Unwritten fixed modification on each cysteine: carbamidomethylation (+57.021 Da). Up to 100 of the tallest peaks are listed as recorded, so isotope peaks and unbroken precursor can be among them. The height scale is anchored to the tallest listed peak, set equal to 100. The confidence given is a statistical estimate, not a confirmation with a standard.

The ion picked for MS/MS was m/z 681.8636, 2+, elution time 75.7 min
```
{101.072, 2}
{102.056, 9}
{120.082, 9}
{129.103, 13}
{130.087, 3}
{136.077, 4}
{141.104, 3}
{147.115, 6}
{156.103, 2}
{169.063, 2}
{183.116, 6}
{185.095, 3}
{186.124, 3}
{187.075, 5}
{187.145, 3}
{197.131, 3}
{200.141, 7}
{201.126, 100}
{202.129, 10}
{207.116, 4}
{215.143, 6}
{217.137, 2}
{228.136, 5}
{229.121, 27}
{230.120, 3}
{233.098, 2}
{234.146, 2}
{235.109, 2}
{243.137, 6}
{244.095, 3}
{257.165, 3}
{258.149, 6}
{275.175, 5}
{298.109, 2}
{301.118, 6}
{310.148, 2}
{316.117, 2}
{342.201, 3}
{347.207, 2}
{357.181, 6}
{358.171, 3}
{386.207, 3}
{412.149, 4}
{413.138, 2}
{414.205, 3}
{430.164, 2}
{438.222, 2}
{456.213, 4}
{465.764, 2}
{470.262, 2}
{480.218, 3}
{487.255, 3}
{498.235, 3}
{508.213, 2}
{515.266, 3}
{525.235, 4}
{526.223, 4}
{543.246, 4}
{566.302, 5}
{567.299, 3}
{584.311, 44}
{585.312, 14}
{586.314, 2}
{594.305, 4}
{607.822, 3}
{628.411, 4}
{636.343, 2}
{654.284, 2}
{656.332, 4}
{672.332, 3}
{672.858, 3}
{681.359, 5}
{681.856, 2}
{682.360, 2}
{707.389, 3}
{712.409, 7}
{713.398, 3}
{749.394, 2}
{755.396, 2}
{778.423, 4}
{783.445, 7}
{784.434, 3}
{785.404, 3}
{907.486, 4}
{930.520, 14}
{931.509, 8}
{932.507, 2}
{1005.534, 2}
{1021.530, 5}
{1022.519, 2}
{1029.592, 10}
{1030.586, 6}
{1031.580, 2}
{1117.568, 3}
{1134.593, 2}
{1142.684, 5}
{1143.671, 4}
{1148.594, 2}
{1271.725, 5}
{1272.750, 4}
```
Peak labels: {"102.056": "immonium E", "120.082": "immonium F", "201.126": "a2", "202.129": "a2 M+1", "229.121": "b2", "342.201": "b3", "357.181": "int. INE", "470.262": "int. IINE", "594.305": "y5", "656.332": "b6", "672.858": "precursor-H2O(2+)", "681.856": "precursor(2+)", "682.360": "precursor(2+) M+1", "707.389": "y6", "778.423": "y7", "907.486": "y8", "1021.530": "y9", "1117.568": "y10-NH3", "1134.593": "y10"}
Hits:
1) DIINEAIFSANR (prob. 0.80)

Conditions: The sample originates from Homo sapiens. Conditions of this sample: strain: HK-2; material: cells. Proteolysis was carried out with trypsin. Which instrument and fragmentation? Q Exactive and HCD.